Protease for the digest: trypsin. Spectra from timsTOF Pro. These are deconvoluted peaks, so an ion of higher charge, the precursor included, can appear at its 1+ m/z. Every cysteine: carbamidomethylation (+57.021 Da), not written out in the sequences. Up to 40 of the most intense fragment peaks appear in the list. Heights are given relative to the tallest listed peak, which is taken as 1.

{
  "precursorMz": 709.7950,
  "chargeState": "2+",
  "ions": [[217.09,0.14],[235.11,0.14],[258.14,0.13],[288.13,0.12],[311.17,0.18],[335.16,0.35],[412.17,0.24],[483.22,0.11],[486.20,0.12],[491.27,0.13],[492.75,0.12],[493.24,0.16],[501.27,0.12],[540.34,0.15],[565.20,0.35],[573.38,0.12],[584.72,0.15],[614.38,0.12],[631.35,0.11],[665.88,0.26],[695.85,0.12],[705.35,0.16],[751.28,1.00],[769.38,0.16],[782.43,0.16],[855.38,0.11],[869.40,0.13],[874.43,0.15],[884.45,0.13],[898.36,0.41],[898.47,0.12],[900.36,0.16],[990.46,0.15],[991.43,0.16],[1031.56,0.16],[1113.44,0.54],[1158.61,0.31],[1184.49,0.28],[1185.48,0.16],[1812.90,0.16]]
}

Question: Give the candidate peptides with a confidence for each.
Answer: FSASQFWDDCR - very high

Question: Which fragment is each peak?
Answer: y4 565.20, y5 751.28, y6 898.36, y8 1113.44, y9 1184.49, b2 235.11, b2-18 217.09

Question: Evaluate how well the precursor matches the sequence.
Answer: The m/z should be 709.7933 in theory, so the error is +2.4 ppm.

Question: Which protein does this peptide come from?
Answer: Long-chain fatty acid transport protein 2 (Slc27a2, O35488), residues 292 to 302.